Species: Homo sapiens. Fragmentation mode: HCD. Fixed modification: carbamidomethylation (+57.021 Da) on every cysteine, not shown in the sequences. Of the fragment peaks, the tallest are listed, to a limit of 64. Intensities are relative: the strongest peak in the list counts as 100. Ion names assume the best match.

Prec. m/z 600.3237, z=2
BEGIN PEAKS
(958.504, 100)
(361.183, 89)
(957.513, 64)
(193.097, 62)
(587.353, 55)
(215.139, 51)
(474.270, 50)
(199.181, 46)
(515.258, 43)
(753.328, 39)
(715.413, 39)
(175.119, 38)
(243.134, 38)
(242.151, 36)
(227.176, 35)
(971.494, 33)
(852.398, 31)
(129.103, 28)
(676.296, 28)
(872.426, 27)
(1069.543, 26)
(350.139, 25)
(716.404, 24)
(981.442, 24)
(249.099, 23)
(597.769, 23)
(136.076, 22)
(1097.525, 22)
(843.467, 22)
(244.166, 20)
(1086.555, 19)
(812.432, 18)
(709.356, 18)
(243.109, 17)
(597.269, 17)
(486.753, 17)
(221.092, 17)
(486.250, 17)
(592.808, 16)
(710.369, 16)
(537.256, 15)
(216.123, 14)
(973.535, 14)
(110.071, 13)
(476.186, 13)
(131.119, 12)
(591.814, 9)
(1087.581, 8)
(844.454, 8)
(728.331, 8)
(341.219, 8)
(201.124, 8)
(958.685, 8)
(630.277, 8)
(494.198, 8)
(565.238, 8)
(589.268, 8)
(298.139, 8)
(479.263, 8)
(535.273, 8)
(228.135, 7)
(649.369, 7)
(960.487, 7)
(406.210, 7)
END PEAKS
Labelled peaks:
  175.119 y1 +R
  361.183 y3 +GE
  474.270 y4 +L
  587.353 y5 +L
  715.413 y6 +Q
  843.467 y7 +Q
  957.513 y8 +N
  479.263 y8++
  1086.555 y9 +Q[+0.9840]
  243.134 b2 +LQ[+0.9840]
  535.273 y9-NH3++
  709.356 b6-NH3
  215.139 a2
  591.814 prec-NH3++
Rank 1: LQ[+0.9840]NQQLLGER
Reliability: moderate
Alternatives: LQN[+0.9840]QQLLGER, very low; LQNQ[+0.9840]QLLGER, very low
Protein match: Voltage-dependent L-type calcium channel subunit beta-3 (CACNB3, P54284) | Residues: 379-388